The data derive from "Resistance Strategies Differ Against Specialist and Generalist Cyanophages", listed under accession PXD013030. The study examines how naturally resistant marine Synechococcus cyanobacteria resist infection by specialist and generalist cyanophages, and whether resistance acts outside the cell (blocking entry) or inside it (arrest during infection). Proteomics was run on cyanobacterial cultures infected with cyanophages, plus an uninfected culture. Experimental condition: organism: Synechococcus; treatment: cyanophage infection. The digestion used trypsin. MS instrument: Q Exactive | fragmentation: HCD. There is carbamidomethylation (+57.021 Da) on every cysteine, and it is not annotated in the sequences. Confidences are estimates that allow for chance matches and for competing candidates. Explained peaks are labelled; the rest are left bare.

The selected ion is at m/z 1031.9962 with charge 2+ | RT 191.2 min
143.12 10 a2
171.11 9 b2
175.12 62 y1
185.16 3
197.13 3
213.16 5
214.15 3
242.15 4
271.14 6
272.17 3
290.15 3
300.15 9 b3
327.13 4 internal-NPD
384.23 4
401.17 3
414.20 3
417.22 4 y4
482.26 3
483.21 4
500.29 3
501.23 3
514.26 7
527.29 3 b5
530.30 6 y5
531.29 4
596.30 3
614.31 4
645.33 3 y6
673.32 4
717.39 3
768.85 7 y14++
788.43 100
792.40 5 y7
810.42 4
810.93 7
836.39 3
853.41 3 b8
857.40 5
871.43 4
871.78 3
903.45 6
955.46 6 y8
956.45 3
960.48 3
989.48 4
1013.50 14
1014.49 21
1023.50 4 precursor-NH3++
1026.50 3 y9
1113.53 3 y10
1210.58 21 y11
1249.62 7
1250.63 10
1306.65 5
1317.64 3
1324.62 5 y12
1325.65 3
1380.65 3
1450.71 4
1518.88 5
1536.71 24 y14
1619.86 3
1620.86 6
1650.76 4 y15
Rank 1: GLELNPDNPSAYFDLGNAR (almost certain)
Elemental formula: C90H135N25O31
Calculated mass: 2061.9756 Da
Intensity explained: 39%
Backbone bonds with an ion: 14 of 18
Measured neutral mass: 2061.978 Da
Residues the ladder does not order: G1-L2, P6-D7, G16-A18